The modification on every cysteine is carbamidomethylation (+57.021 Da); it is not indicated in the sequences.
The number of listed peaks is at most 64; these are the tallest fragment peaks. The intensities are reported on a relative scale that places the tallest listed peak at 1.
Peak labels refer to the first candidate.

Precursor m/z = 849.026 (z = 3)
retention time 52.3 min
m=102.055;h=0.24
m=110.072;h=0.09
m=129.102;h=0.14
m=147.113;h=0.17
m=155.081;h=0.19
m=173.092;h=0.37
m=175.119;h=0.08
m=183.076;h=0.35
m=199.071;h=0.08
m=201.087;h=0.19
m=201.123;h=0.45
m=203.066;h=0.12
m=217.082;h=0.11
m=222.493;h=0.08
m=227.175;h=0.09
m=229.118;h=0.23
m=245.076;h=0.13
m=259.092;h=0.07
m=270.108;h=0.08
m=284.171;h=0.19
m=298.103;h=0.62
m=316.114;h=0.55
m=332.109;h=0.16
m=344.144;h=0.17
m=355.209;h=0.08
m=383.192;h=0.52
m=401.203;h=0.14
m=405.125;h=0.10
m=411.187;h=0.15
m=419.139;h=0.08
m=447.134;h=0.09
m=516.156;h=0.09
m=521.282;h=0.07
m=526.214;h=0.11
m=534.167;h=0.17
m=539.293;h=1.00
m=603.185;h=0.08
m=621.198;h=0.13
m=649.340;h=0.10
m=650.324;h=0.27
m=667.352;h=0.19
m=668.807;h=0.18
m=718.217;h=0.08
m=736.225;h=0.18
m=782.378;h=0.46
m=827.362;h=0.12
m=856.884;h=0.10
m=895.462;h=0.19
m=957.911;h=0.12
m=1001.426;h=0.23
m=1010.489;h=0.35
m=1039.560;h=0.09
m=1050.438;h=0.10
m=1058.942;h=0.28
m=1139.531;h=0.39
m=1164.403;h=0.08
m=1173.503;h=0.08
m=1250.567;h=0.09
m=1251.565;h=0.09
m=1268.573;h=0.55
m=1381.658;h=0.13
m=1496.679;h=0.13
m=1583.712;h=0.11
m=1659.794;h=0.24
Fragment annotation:
* 147.113 = y1
* 284.171 = y2
* 355.209 = y3
* 539.293 = y5
* 667.352 = y6
* 782.378 = y7
* 895.462 = y8
* 1010.489 = y9
* 1139.531 = y10
* 1268.573 = y11
* 1381.658 = y12
* 1496.679 = y13
* 1583.712 = y14
* 856.884 = y15(2+)
* 957.911 = y17(2+)
* 1001.426 = y18(2+)
* 1058.942 = y19(2+)
* 201.087 = b2
* 316.114 = b3
* 129.102 = y1-H2O
* 521.282 = y5-H2O
* 649.340 = y6-H2O
* 650.324 = y6-NH3
* 1250.567 = y11-H2O
* 1050.438 = y19-NH3(2+)
* 183.076 = b2-H2O
* 298.103 = b3-H2O
* 411.187 = b4-H2O
* 526.214 = b5-H2O
* 102.055 = a1
* 173.092 = a2
* 199.071 = int ES-H2O
* 201.123 = int DI-CO
* 203.066 = int DS
* 217.082 = int ES
* 229.118 = int DI
* 245.076 = int DE
* 259.092 = int EE
* 332.109 = int SDE
* 344.144 = int DID
* 405.125 = int DSSD
* 419.139 = int SSDE
* 447.134 = int DESD
* 110.072 = imm H
* 1251.565 = y11-H2O+i
Likeliest peptide: EADIDSSDESDIEEDIDQPSAHK (confidence 99%)
PTMs: none
Theoretical neutral mass: 2544.0623 Da
Explained intensity: 79%
Protein match: Cleavage and polyadenylation specificity factor subunit 2 (CPSF2, Q9P2I0)
Species: Homo sapiens
Precursor neutral mass: 2544.056 Da
Order taken from the database: E1-A2, S7-D8, P19-S20

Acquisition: Sample organism: Homo sapiens. Proteolysis was carried out with trypsin. Fragmented by HCD.